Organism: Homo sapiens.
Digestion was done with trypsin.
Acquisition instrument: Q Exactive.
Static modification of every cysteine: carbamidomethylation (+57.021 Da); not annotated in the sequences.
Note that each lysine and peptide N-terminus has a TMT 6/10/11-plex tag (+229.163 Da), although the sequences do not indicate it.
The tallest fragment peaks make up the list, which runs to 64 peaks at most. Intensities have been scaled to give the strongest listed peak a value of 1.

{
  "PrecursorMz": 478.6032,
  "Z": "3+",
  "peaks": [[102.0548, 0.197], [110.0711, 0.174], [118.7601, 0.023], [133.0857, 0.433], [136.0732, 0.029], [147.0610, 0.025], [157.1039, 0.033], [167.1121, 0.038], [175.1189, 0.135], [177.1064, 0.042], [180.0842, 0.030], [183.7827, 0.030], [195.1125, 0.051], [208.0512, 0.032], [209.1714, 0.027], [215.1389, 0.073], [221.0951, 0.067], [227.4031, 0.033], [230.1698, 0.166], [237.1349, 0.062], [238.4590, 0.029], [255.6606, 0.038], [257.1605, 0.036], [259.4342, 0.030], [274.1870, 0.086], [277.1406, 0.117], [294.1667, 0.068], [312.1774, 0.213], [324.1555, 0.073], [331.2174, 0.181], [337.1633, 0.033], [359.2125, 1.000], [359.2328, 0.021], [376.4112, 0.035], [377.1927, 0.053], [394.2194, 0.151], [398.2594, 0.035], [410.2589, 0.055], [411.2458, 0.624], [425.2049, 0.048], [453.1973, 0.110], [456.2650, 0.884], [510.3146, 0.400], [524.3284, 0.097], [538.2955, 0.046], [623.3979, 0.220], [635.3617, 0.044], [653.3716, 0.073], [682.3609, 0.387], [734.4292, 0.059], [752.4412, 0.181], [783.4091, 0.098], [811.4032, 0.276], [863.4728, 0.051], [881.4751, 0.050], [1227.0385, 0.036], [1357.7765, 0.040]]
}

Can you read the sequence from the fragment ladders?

The precursor appears at m/z 478.6032 with charge 3+; its neutral mass is 1432.788 Da.

y ladder as read from the C-terminus, with water plus a proton (19.018) as the base:
y2 274.1870: +255.1692 = maybe R + V; order not shown
y3 411.2458: +137.0588 = H
y4 510.3146: +99.0688 = V
y5 623.3979: +113.0833 = L/I
y6 752.4412: +129.0433 = E
y7 881.4751: +129.0339 = E
Subtracting the last y ion from MH+: 552.32 = maybe H + W, after taking off the terminal +229.16; order not shown

b series from the N-terminal end, starting value H+ (1.007):
b1 359.2125: +358.2052 = E with the terminal +229.16
b2 456.2650: +97.0525 = P
b4 682.3609: +226.0959 = maybe E + P; order not shown
b5 811.4032: +129.0423 = E

Between the cleavages of b 456.2650 and y 881.4751, by the precursor mass: 97.06 = P

These steps get as far as EPPEELVH<gap 255.1692>, leaving the gaps open. Each L may be isoleucine.

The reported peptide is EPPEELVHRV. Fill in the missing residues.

255.1692 = RV (calculated 255.170)
Calculated mass 1432.788 Da; observed 1432.788 Da.

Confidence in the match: high, 99%
Marked peaks: 102.05 -> Imm-E, 110.07 -> Imm-H, 195.11 -> internal PP, 230.17 -> whole tag, 237.13 -> internal VH, 255.66 -> y4^2+, 257.16 -> y2-NH3, 274.19 -> y2, 294.17 -> internal HR, 324.16 -> internal PPE, 331.22 -> a1, 359.21 -> b1, 394.22 -> y3-NH3, 411.25 -> y3, 453.20 -> internal PPEE, 456.27 -> b2, 510.31 -> y4, 538.30 -> y9^2+, 623.40 -> y5, 682.36 -> b4, 734.43 -> y6-H2O, 752.44 -> y6, 783.41 -> a5, 811.40 -> b5, 863.47 -> y7-H2O, 881.48 -> y7